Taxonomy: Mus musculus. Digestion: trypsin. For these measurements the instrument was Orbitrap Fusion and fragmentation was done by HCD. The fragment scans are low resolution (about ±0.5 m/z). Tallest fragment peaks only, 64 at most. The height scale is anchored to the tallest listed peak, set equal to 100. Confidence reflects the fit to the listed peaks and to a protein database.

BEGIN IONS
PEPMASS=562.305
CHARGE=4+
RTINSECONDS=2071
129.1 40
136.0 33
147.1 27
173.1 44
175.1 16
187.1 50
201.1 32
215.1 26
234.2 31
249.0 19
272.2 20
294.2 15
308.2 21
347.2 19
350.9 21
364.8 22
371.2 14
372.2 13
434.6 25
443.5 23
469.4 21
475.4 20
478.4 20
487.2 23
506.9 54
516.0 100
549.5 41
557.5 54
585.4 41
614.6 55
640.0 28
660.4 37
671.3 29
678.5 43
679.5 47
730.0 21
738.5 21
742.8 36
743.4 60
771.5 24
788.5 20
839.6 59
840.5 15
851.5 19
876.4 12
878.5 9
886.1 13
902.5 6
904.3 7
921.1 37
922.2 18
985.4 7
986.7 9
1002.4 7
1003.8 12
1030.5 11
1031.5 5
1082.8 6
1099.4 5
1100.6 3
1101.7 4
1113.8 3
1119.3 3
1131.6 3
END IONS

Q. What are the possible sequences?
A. HRHPSLASSGVNGGTQLSILSK
Chance of being right: 99%
Other contenders: none close

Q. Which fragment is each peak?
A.
y1-H2O	129.1
y1	147.1
y2	234.2
b2	294.2
b5^2	308.2
y3	347.2
b6^2	364.8
b15^3 or b9^2	487.2
b10^2	516.0
y6	660.4
b14^2	679.5
b15^2	730.0
y7-NH3 or a7	771.5
y7	788.5
y10-H2O	985.4
y10	1003.8
b10	1030.5
b10+i	1031.5